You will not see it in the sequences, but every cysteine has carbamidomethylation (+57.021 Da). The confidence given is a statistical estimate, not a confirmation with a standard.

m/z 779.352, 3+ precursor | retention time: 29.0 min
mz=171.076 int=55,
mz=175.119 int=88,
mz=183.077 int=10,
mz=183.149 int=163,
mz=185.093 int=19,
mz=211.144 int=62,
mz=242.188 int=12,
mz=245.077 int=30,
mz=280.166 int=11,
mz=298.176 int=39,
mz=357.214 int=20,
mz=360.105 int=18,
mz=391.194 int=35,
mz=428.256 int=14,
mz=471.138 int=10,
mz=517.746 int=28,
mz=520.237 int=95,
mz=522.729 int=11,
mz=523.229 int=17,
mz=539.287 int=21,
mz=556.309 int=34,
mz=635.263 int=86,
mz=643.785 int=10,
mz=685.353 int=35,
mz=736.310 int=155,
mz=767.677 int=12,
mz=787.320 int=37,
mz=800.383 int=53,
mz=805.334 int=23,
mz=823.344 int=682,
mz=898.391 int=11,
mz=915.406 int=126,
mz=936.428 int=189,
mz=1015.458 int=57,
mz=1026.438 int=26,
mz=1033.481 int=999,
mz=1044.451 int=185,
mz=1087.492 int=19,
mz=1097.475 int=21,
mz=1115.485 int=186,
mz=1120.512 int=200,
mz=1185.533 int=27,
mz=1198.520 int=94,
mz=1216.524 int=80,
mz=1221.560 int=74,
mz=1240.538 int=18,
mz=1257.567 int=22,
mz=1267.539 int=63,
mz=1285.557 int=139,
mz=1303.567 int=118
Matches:
1) KLDAQEDDEATSPISTDETDR, almost certain
Modifications: none
Molecular formula: C93H150N26O44
Calculated monoisotopic mass: 2335.0299 Da
Intensity explained: 91%
Source protein: Coiled-coil domain-containing protein 16 (SMACR_06970, A0A8S8ZLI8)
Protein positions: 82-102
Precursor neutral mass: 2335.034 Da
Peak labels: 175.119 [y1] | 183.149 [internal-PI-28] | 185.093 [internal-SP] | 211.144 [internal-PI] | 242.188 [b2] | 245.077 [internal-ED] | 280.166 [internal-SPI-18] | 298.176 [internal-SPI] | 357.214 [b3] | 360.105 [internal-EDD] | 391.194 [y3] | 520.237 [y4] | 522.729 [b9^2+] | 539.287 [b5-17] | 556.309 [b5] | 635.263 [y5] | 685.353 [b6] | 736.310 [y6] | 800.383 [b7] | 805.334 [y7-18] | 823.344 [y7] | 915.406 [b8] | 936.428 [y8] | 1026.438 [b9-18] | 1033.481 [y9] | 1044.451 [b9] | 1087.492 [a10] | 1097.475 [b10-18] | 1115.485 [b10] | 1120.512 [y10] | 1198.520 [b11-18] | 1216.524 [b11] | 1221.560 [y11] | 1285.557 [b12-18] | 1303.567 [b12]

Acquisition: Organism: Sordaria macrospora. Sample details: strain: R19027 (wild type); genotype: wild type; genome: PRJNA391581; material: mycelium; time: 7 days; medium: BMM liquid medium; method: trypsin digestion, pH 8. Proteolytic enzyme: trypsin.